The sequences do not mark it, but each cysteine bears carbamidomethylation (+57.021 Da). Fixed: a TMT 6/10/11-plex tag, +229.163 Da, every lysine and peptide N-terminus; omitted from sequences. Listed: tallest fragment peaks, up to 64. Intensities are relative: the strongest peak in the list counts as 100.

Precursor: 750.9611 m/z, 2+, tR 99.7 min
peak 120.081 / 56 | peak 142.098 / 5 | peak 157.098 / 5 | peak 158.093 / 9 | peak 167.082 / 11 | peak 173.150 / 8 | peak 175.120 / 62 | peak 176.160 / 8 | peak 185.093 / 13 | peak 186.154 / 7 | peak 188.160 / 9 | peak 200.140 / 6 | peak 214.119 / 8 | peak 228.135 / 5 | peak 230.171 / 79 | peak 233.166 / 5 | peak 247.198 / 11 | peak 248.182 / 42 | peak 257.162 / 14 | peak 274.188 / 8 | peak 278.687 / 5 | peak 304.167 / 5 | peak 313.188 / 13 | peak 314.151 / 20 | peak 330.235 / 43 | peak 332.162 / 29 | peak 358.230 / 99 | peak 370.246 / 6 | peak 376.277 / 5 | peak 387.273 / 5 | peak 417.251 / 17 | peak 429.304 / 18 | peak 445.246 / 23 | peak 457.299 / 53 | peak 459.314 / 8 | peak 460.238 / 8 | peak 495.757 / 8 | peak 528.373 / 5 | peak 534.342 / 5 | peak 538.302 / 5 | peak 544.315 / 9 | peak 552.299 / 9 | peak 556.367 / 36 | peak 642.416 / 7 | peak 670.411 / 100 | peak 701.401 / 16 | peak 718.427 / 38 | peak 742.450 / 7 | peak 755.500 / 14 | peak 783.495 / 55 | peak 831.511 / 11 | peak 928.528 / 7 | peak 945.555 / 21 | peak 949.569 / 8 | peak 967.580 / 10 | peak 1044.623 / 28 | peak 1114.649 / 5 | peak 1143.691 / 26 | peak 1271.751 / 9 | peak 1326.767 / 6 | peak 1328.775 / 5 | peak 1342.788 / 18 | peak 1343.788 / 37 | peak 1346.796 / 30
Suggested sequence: QVVNIPSFIVR
Posterior probability: 99%
Other possibilities: none
Modified residues: only the fixed ones | Theoretical neutral mass: 1499.9027 Da | Precursor mass error: +3.3 ppm | Cleavages seen: 9 of 10 | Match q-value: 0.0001 | From protein: Small ribosomal subunit protein uS4 (Rps9, Q6ZWN5) | Taxon: Mus musculus | Neutral mass: 1499.908 Da
Ions assigned: y1 175.120; y2 274.188; y3 387.273; y4 534.342; y6 718.427; y7 831.511; y8 945.555; y9 1044.623; y10 1143.691; b1 358.230; b2 457.299; b3 556.367; b4 670.411; b5 783.495; b7 967.580; b8 1114.649; y1-NH3 158.093; y2-NH3 257.162; y3-NH3 370.246; y6-NH3 701.401; y8-NH3 928.528; b7-H2O 949.569; a1 330.235; a2 429.304; a3 528.373; a4 642.416; a5 755.500; parent-NH3^2+ 742.450; internal-PS-CO 157.098; internal-PS-H2O 167.082; internal-PS 185.093; internal-NI-CO 200.140; internal-VN 214.119; internal-NI 228.135; internal-VVN 313.188; internal-PSF-H2O 314.151; internal-PSF 332.162; internal-IPSF 445.246; internal-PSFIV 544.315; F immonium 120.081; cleaved tag 230.171

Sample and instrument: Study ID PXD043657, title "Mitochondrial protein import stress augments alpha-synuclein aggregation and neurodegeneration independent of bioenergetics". The sample under study is from Mus musculus. Conditions of this sample: material: spinal cord, Triton X-100 insoluble fraction; extract: 0.5% Triton X-100 insoluble fraction. The peptides come from proteins digested with trypsin. Instrument of acquisition: Orbitrap Fusion Lumos.